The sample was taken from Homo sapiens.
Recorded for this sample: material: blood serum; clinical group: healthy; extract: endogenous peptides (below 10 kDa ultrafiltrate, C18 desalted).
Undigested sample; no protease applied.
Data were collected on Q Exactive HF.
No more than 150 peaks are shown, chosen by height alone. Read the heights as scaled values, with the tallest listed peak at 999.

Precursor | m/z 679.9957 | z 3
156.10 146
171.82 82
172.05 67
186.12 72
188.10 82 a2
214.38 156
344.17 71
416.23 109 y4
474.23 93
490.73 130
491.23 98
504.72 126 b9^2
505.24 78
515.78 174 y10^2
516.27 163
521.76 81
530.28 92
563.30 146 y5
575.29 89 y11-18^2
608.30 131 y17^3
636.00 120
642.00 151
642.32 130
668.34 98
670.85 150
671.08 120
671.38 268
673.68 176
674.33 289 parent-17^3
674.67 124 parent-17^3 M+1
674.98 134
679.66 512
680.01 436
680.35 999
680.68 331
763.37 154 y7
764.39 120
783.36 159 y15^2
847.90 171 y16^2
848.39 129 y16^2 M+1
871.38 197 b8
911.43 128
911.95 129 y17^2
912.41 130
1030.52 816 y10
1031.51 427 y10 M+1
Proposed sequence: NTKESSSHHPGIAEFPSRG [probable, 90%]
PTMs: none; Formula: C86H132N28O30; Intensity explained: 39%; Organism: Homo sapiens; Order taken from the database: N1-T2, S5-H8, P10-I12, A13-E14, P16-G19